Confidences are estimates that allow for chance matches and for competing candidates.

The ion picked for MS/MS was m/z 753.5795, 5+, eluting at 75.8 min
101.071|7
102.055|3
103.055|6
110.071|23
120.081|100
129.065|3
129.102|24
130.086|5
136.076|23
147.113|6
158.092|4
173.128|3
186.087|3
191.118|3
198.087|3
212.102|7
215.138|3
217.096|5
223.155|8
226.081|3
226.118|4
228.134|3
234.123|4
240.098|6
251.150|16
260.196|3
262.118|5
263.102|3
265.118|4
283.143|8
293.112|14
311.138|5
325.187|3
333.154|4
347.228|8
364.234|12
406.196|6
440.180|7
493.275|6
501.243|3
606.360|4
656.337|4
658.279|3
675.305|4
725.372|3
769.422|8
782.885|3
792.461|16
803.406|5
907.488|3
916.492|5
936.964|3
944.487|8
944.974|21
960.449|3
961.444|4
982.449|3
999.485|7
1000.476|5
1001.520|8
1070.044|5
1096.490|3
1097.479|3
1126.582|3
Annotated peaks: y1 +K (147.11) | y2 +L (260.20) | y3 +S (347.23) | y7 (792.46) | y8 +N(+0.98) (907.49) | y12^2+ (725.37) | y13^2+ +N(+0.98) (782.89) | y16^2+ +PNL (944.97) | y17^2+ +L (1001.52) | y18^2+ +H (1070.04) | y19^2+ +L (1126.58) | b2 +FN (262.12) | b8 (960.45) | y1-H2O (129.10) | y1-NH3 (130.09) | b4-H2O (501.24) | a2 (234.12) | internal-NA-CO (158.09) | internal-NA (186.09) | internal-PN (212.10) | internal-LH-CO (223.16) | internal-NL (228.13) | internal-LH (251.15) | internal-YE-CO (265.12) | internal-FY-CO (283.14) | internal-YE (293.11) | internal-FY (311.14) | internal-LPN (325.19) | internal-NAF (333.15) | internal-ILH (364.23) | internal-YEI (406.20) | internal-FYE (440.18) | internal-EILH (493.28) | Q immonium (101.07) | E immonium (102.06) | H immonium (110.07) | F immonium (120.08) | Y immonium (136.08)
Hits:
  FNKEQQNAFYEILHLPNLN(+0.98)EEQRN(+0.98)GFIQSLK | more likely than not
  FNKEQQNAFYEILHLPN(+0.98)LNEEQRN(+0.98)GFIQSLK | less likely
Observed mass: 3762.861 Da

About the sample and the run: Source species: Mus musculus. Sample details: strain: Fh1fl/fl cell line; material: cells; genotype: wild type (Fh1 floxed); treatment: normal IgG pull-down; time: 48 hours culture; extract: RIME immunoprecipitation, on-bead tryptic digest. Digestion was done with trypsin. Recorded with HCD fragmentation (instrument: Q Exactive HF).